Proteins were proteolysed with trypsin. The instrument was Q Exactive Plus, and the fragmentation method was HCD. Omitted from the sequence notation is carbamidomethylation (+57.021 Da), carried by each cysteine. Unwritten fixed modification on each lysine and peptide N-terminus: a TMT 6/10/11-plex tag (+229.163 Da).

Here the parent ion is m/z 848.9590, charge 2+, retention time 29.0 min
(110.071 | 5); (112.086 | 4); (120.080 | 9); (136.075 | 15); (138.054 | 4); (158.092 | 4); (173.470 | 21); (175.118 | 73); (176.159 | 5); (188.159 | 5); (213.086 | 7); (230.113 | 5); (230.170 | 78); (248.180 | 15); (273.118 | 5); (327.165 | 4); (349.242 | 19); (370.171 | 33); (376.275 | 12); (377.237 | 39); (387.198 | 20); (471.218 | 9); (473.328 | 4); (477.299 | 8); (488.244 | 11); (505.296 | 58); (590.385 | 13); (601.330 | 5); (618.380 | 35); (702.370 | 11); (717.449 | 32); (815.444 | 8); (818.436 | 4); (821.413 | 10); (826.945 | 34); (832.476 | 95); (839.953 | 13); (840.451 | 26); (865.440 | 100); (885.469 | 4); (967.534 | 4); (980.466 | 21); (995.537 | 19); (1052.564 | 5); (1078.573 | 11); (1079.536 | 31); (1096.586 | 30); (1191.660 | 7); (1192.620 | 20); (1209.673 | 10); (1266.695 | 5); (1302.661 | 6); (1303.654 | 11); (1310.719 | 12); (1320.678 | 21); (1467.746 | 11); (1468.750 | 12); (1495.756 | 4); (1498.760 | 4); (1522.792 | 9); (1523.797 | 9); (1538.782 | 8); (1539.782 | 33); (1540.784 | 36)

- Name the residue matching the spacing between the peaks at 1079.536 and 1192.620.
  The gap amounts to 113.084; the matching residue is leucine or isoleucine (L/I) at residue mass 113.084.

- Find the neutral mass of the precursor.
  1695.903 Da, which is the difference m/z − 1.00728 multiplied by 2.

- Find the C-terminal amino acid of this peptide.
  Residue: arginine (R).

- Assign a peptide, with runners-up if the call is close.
  FQIVDYTITPDR
Estimated confidence: 0.99

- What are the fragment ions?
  [(112.09, "imm(R-NH3)"), (120.08, "imm(F)"), (136.08, "imm(Y)"), (158.09, "y1-NH3+"), (175.12, "y1+"), (213.09, "internal PD"), (230.17, "whole tag"), (273.12, "y2-NH3+"), (349.24, "a1+"), (370.17, "y3-NH3+"), (377.24, "b1+"), (387.20, "y3+"), (471.22, "y4-NH3+"), (477.30, "a2+"), (488.24, "y4+"), (505.30, "b2+"), (590.39, "a3+"), (601.33, "y5+"), (618.38, "b3+"), (702.37, "y6+"), (717.45, "b4+"), (815.44, "b5-NH3+"), (832.48, "b5+"), (839.95, "precursor-H2O++"), (840.45, "precursor-NH3++"), (865.44, "y7+"), (980.47, "y8+"), (995.54, "b6+"), (1078.57, "b7-H2O+"), (1079.54, "y9+"), (1096.59, "b7+"), (1191.66, "b8-H2O+"), (1192.62, "y10+"), (1209.67, "b8+"), (1302.66, "y11-H2O+"), (1303.65, "y11-NH3+"), (1310.72, "b9+"), (1320.68, "y11+"), (1522.79, "b11+"), (1523.80, "b11+ M+1")]

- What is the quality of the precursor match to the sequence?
  Compared with the calculated m/z (848.9590), the error amounts to 0.0 ppm.

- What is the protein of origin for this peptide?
  2-isopropylmalate synthase (CTHT_0012270, G0S142, Chaetomium thermophilum), residues 453 to 464.

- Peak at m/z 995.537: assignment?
  That peak, m/z 995.537, is b6+: the first 6 residues (FQIVDY), charge 1+.

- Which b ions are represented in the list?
  b1, b2, b3, b4, b5, b6, b7, b8, b9 and b11.